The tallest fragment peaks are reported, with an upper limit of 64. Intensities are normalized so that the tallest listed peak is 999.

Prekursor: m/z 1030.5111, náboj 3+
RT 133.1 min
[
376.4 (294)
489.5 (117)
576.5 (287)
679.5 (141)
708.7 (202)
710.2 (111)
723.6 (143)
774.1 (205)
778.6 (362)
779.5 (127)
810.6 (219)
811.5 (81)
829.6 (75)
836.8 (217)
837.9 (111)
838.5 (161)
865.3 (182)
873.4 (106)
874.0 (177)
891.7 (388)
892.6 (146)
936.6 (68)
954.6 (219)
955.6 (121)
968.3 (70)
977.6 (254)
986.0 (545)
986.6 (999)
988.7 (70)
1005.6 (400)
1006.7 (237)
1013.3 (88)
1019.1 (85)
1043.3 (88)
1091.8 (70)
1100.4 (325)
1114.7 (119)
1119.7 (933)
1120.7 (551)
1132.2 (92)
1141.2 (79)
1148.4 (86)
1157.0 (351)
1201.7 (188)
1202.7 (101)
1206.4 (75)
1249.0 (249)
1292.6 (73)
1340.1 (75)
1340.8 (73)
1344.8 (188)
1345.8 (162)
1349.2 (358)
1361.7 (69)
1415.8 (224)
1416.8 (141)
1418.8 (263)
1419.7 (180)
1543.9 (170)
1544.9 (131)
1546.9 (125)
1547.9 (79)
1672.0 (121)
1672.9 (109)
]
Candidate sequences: {"[TMT6plex]-SSFQVLNNPQAQQGC[Carbamidomethyl]SC[Carbamidomethyl]GSSFSIK[TMT6plex]": "confident, 99%"}
Theoretical neutral mass: 3088.5112 Da
Bond coverage: 18 of 23
Protein: Iron-sulfur cluster assembly 2 homolog, mitochondrial (ISCA2, Q86U28)
Protein positions: 130-153
Organism: Homo sapiens
Observed mass: 3088.511 Da
Order taken from the database: S1-Q4, P9-Q10, G18-S19
What each peak is:
376.4 → y1
489.5 → y2
576.5 → y3
679.5 → b4
708.7 → b11 2+
710.2 → y11 2+
723.6 → y4
774.1 → y12 2+
778.6 → b5
779.5 → b5 M+1
810.6 → y5
811.5 → y5 M+1
836.8 → b13 2+
865.3 → b14 2+
873.4 → y14 2+
891.7 → b6
892.6 → b6 M+1
954.6 → y7
955.6 → y7 M+1
986.0 → y16 2+
1005.6 → b7
1006.7 → b7 M+1
1043.3 → y17 2+
1100.4 → y18 2+
1114.7 → y8
1119.7 → b8
1120.7 → b8 M+1
1157.0 → y19 2+
1201.7 → y9
1202.7 → y9 M+1
1206.4 → y20 2+
1344.8 → b10
1345.8 → b10 M+1
1361.7 → y10
1415.8 → b11
1416.8 → b11 M+1
1418.8 → y11
1419.7 → y11 M+1
1543.9 → b12
1544.9 → b12 M+1
1546.9 → y12
1547.9 → y12 M+1
1672.0 → b13
1672.9 → b13 M+1

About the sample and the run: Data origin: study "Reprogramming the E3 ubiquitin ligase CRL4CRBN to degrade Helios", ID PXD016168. Sample from Homo sapiens. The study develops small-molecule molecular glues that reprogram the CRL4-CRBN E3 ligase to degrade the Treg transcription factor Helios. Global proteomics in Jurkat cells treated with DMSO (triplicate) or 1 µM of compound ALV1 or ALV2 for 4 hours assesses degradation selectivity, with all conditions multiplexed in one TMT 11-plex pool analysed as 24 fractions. Conditions of this sample: run type: fraction series; strain: Jurkat; material: cells; health: T-cell acute lymphoblastic leukemia cell line; time: 4 hours; tmt channels: vehicle (DMSO) x3, ALV1 1 µM, ALV2 1 µM; fraction: 12. Digestion enzyme: trypsin. Fragmentation was carried out by CID, with Orbitrap Fusion Lumos as the instrument. Fragments were measured at unit resolution, so match them within 0.5 m/z.